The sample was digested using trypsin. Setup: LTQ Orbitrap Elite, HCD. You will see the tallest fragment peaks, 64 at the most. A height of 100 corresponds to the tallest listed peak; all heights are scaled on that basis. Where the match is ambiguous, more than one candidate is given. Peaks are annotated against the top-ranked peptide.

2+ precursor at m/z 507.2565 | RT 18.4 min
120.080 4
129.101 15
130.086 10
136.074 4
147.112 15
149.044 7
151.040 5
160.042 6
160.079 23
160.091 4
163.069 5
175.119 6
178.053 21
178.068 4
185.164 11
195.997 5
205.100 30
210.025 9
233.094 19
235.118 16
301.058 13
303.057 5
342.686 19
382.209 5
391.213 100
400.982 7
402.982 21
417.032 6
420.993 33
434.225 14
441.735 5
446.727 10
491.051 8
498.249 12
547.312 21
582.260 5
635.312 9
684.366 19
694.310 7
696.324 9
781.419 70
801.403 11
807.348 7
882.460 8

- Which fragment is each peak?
  129.101,y(1)-H2O
130.086,y(1)-NH3
147.112,y(1)
205.100,a(2)
233.094,b(2)
235.118,internal-PH
342.686,y(6) 2+
382.209,y(7)-H2O 2+
391.213,y(7) 2+
434.225,y(4)
441.735,y(8) 2+
498.249,precursor-H2O 2+
547.312,y(5)
635.312,internal-PHISAE
684.366,y(6)
781.419,y(7)
882.460,y(8)

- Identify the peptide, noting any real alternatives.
  1. MTPHISAEK [near certain, 99%]

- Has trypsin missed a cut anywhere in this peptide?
  Zero missed sites.

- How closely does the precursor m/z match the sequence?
  The m/z calculates to 507.2579, so the error is -2.7 ppm.